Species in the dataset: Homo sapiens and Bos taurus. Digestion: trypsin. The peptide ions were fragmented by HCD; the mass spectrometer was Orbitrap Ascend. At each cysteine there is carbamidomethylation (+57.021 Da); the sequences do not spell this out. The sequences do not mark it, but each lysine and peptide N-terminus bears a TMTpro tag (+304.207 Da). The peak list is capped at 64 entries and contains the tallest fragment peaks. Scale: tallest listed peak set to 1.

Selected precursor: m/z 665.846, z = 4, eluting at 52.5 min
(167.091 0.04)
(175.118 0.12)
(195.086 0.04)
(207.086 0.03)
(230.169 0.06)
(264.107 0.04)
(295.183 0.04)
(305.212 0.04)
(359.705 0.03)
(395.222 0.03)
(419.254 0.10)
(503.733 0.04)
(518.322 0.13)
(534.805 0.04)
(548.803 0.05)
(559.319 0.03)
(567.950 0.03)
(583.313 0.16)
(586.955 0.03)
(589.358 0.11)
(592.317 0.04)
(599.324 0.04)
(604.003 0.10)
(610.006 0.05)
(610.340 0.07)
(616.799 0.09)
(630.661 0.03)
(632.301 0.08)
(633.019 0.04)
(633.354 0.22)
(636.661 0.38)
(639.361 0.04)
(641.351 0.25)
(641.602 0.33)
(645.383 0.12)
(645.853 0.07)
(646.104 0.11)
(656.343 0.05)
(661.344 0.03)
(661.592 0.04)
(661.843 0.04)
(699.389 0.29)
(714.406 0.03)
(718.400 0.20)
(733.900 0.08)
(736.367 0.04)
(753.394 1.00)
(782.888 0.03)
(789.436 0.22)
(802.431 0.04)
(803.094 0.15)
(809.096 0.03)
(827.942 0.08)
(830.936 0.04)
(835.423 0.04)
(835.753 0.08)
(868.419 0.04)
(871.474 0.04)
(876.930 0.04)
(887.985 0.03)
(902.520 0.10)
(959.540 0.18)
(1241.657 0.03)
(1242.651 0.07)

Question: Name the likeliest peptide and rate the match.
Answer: NVAEALGHS(ph)PKDPGGGGGPVR
Probability: 99%
Other possibilities: none

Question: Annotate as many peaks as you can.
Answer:
| m/z | ion |
|---|---|
| 167.091 | internal GH-CO |
| 175.118 | y1 |
| 195.086 | internal GH |
| 305.212 | intact tag |
| 419.254 | b1 |
| 518.322 | b2 |
| 548.803 | b8²⁺ |
| 567.950 | y14³⁺ |
| 583.313 | b9-H3PO4²⁺ |
| 586.955 | y15³⁺ |
| 589.358 | b3 |
| 599.324 | y7 |
| 632.301 | b9²⁺ |
| 636.661 | b12³⁺ |
| 641.351 | parent-H3PO4⁴⁺ |
| 641.602 | parent-H3PO4⁴⁺ 13C |
| 645.383 | internal PKD |
| 656.343 | y8 |
| 661.344 | parent-H2O⁴⁺ |
| 661.592 | parent-NH3⁴⁺ |
| 661.843 | parent-NH3⁴⁺ 13C |
| 699.389 | y12²⁺ |
| 718.400 | b4 |
| 733.900 | y13-H3PO4²⁺ |
| 736.367 | y9-NH3 |
| 753.394 | y9 |
| 782.888 | y13²⁺ |
| 789.436 | b5 |
| 802.431 | y14-H3PO4²⁺ |
| 830.936 | y15-H3PO4²⁺ |
| 868.419 | y10 |
| 902.520 | b6 |
| 959.540 | b7 |

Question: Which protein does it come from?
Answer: Interferon regulatory factor 2-binding protein 1 (IRF2BP1, Q8IU81, Homo sapiens), residues 428 to 448.

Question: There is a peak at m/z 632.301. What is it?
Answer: Identity of m/z 632.301: b9²⁺ - the first 9 residues (NVAEALGHS), charge 2+.

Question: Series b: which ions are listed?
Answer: b1, b2, b3, b4, b5, b6, b7, b8, b9 and b12.